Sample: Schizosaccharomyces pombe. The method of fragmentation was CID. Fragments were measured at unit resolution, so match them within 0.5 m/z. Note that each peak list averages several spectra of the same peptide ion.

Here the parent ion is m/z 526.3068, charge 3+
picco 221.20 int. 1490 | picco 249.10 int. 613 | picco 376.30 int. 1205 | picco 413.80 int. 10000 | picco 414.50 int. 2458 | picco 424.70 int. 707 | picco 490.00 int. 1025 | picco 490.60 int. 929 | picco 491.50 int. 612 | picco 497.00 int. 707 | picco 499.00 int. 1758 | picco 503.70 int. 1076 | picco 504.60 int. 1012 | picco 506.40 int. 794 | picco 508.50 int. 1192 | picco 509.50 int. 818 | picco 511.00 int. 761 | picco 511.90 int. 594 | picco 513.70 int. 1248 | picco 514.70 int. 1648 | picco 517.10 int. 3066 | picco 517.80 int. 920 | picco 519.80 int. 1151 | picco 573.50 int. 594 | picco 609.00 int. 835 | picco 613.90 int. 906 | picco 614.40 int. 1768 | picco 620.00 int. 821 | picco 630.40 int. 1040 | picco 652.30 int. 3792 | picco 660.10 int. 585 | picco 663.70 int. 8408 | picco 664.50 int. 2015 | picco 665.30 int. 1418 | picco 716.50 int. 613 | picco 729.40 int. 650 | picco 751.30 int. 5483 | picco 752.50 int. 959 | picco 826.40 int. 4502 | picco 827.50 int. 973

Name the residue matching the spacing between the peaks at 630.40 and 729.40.
The peaks are 99.00 apart, matching valine (V) with residue mass 99.07.

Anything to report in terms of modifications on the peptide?
No, none.

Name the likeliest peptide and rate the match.
HIQSADVPVVVALTK (confidence 99%)

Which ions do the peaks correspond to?
376.30 = b7(2+), 413.80 = y8(2+), 424.70 = b8(2+), 514.70 = b10-18(2+), 573.50 = b11(2+), 609.00 = b12(2+), 630.40 = y6, 652.30 = b6, 663.70 = y13(2+), 729.40 = y7, 751.30 = b7, 826.40 = y8, 827.50 = y8 13C